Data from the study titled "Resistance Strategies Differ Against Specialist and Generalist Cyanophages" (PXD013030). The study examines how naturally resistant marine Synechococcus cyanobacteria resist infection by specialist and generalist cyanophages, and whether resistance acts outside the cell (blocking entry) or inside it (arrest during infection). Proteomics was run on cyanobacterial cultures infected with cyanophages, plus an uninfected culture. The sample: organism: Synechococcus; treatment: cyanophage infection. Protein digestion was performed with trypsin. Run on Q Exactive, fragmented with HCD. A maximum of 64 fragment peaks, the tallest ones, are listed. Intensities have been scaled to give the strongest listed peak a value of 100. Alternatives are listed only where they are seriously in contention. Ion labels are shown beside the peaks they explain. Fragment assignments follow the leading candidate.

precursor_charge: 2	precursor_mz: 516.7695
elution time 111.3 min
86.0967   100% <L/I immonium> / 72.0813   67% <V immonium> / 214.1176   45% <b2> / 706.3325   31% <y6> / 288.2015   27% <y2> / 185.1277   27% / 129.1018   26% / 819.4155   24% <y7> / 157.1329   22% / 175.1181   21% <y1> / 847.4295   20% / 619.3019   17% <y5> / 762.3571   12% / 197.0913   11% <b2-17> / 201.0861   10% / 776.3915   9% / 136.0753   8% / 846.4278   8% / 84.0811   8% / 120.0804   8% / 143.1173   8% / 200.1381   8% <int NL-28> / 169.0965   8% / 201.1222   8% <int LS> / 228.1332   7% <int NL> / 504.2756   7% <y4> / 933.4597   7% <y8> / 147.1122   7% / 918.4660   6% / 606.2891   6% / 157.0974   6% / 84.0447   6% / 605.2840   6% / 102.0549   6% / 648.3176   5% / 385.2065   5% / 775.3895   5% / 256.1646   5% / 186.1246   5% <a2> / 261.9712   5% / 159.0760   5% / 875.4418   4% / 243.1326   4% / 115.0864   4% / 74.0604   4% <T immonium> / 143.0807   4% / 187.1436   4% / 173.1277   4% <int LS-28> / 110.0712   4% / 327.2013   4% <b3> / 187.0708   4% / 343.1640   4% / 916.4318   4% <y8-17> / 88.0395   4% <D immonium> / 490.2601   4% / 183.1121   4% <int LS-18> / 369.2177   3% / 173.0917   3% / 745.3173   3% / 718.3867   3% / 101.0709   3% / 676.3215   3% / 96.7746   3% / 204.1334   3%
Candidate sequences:
* VNLSDTDLR	99%
Bonds covered: 7 of 8 | Cleavage: one end was not made by the enzyme | Residues whose order the peaks leave open: T6-D7